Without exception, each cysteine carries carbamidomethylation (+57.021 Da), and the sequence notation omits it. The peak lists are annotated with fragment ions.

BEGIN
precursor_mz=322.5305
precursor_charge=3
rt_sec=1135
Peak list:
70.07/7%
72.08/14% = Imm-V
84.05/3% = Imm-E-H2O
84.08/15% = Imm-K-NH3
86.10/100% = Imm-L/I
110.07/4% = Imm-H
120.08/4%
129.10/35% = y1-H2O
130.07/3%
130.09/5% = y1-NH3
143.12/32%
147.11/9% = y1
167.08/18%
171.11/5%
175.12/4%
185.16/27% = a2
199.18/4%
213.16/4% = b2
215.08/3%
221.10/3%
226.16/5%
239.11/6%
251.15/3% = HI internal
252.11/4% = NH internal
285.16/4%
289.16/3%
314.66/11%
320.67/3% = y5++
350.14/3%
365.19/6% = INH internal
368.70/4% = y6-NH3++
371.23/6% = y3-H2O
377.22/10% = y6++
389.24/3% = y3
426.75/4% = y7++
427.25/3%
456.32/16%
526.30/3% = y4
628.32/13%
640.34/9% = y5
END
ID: LVINHIEK 0.99
Modified residues: none; Monoisotopic mass: 964.5706 Da; Intensity explained: 65%; Taxon: Psylliodes chrysocephalus; Order not fixed by the main ion series: I6-E7

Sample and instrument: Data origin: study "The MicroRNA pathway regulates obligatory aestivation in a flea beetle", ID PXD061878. Sampled organism(s): Psylliodes chrysocephalus. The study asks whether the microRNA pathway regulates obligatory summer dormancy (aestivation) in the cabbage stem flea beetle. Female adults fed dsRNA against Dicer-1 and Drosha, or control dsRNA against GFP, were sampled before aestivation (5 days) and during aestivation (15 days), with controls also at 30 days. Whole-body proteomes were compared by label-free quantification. Sample conditions: material: whole body, adult females (pool of 4). Proteins were proteolysed with trypsin. The instrument was Q Exactive, and the fragmentation method was HCD.